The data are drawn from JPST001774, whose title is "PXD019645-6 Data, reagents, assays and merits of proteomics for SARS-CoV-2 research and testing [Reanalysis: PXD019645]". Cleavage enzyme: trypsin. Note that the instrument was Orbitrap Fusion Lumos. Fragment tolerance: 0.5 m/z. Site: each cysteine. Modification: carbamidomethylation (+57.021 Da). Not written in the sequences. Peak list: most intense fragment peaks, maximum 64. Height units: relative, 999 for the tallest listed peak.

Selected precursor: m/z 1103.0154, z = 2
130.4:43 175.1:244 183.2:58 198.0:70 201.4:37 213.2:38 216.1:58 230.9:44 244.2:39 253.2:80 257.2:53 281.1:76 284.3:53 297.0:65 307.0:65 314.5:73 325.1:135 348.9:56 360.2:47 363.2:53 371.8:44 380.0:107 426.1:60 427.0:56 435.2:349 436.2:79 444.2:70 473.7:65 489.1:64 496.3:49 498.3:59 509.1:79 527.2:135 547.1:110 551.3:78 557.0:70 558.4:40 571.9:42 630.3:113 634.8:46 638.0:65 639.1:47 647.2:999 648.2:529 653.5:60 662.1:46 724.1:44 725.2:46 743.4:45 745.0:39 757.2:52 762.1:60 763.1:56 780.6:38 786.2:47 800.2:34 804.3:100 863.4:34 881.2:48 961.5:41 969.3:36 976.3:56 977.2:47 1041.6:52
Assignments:
y1 +R	175.1
y3 +EM	435.2
y5 +PD	647.2
y7 +TD	863.4
y8 +I	976.3
b4	444.2
y5-NH3	630.3
b3-H2O	325.1
b4-H2O	426.1
b5-H2O	527.2
b7-NH3	786.2
y3 isotope	436.2
y5 isotope	648.2
Best hit: EVNTTEELEALITDPDEMR, 0.90
Modified residues: none
Calculated mass: 2204.0155 Da
Mass error: +0.4 ppm
Matched intensity: 50%
Backbone bonds with an ion: 6 of 18
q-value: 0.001
Observed mass: 2204.016 Da